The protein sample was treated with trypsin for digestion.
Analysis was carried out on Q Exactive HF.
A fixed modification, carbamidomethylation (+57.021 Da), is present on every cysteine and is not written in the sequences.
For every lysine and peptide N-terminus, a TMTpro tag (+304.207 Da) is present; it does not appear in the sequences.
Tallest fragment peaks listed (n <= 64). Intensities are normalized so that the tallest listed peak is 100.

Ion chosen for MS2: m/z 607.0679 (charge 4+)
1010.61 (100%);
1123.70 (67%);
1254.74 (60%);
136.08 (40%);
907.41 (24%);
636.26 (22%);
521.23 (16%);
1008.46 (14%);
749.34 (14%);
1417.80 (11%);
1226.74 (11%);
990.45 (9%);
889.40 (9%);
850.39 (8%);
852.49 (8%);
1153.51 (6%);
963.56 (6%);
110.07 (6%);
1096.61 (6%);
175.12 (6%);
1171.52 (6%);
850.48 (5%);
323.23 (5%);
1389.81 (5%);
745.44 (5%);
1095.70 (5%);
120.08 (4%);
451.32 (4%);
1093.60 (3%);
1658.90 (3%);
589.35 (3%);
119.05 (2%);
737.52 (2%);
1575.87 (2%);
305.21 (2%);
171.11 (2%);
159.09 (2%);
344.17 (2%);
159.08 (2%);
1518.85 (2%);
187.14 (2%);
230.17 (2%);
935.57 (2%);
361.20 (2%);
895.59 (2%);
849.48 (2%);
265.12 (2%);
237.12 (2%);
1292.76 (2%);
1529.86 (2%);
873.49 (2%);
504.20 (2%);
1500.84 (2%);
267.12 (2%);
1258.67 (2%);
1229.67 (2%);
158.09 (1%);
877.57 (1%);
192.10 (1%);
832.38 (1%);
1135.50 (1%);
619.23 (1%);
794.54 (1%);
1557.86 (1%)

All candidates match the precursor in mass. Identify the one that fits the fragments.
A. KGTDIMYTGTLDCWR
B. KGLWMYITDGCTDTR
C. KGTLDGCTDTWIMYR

A fits best. Matched ions (b and y): 18 for A, 3 for B and 5 for C.

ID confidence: 99%
Fragment assignments:
175.12,y1
361.20,y2
521.23,y3
636.26,y4
749.34,y5
850.39,y6
907.41,y7
1008.46,y8
1171.52,y9
737.52,b1
794.54,b2
895.59,b3
1010.61,b4
1123.70,b5
1254.74,b6
1417.80,b7
1518.85,b8
1575.87,b9
158.09,y1-NH3
344.17,y2-NH3
504.20,y3-NH3
619.23,y4-NH3
832.38,y6-H2O
889.40,y7-H2O
990.45,y8-H2O
1153.51,y9-H2O
877.57,b3-H2O
1500.84,b8-H2O
1557.86,b9-H2O
1658.90,b10-H2O
1095.70,a5
1226.74,a6
1389.81,a7
159.08,internal GT
237.12,internal YT-CO
265.12,internal YT
136.08,imm. Y
159.09,imm. W
305.21,intact tag